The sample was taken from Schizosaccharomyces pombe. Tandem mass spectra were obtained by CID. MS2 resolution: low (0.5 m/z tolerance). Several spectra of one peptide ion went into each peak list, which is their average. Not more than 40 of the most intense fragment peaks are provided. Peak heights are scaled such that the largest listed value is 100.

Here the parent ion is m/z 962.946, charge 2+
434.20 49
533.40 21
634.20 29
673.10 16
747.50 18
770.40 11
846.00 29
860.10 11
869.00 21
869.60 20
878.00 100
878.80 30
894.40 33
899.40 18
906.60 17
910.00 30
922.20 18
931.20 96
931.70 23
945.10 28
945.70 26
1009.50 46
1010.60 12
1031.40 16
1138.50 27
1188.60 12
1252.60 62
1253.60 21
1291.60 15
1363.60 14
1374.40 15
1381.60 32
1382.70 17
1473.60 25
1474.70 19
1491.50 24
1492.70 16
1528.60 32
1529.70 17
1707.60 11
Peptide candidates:
1. LGPEFENEDM(ox)LTVSEAK - 99%
Monoisotopic mass: 1923.8772 Da
Protein match: DNA-directed RNA polymerase II subunit rpb4 (rpb4, O74825)
Residues: 15-31
Protein's organism: Schizosaccharomyces pombe
Order not shown by the fragments: P3-E4, S14-E15, A16-K17
Annotated peaks:
434.20 → y4+
533.40 → y5+
634.20 → y6+
747.50 → y7+
770.40 → b7-NH3+
869.00 → y15-H2O++
878.00 → y15++
894.40 → y8+
899.40 → b8-NH3+
906.60 → y16++
1009.50 → y9+
1010.60 → y9+ isotope
1031.40 → b9+
1138.50 → y10+
1252.60 → y11+
1253.60 → y11+ isotope
1291.60 → b11+
1363.60 → y12-H2O+
1381.60 → y12+
1382.70 → y12+ isotope
1473.60 → b13-H2O+
1474.70 → b13-H2O+ isotope
1491.50 → b13+
1492.70 → b13+ isotope
1528.60 → y13+
1529.70 → y13+ isotope
1707.60 → b15+